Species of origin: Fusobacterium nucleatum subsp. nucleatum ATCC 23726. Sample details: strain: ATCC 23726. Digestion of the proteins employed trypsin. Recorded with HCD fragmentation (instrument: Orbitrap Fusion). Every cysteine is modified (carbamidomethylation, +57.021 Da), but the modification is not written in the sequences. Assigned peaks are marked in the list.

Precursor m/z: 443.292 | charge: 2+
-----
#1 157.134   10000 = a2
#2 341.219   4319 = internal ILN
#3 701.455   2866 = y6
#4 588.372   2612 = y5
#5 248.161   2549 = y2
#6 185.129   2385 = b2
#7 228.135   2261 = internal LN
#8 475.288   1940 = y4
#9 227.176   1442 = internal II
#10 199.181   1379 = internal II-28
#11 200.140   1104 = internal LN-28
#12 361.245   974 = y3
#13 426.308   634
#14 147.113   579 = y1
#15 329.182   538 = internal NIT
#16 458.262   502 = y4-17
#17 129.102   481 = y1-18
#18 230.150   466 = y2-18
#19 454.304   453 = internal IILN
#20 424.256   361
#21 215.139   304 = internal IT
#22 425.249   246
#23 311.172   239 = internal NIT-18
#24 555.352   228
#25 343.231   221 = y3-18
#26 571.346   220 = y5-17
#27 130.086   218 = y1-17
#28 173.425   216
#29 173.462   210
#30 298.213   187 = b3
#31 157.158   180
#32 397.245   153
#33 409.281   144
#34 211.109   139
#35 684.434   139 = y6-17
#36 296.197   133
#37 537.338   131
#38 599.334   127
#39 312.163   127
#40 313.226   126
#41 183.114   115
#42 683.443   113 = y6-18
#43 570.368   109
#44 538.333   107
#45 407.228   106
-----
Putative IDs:
1. AIILNITK | 0.99
Modified residues: none
Molecular formula: C41H76N10O11
Monoisotopic mass: 884.5695 Da
Protein match: Threonine/alanine tRNA ligase second additional domain protein (HMPREF0397_2077, D5RFU2)
Species: Fusobacterium nucleatum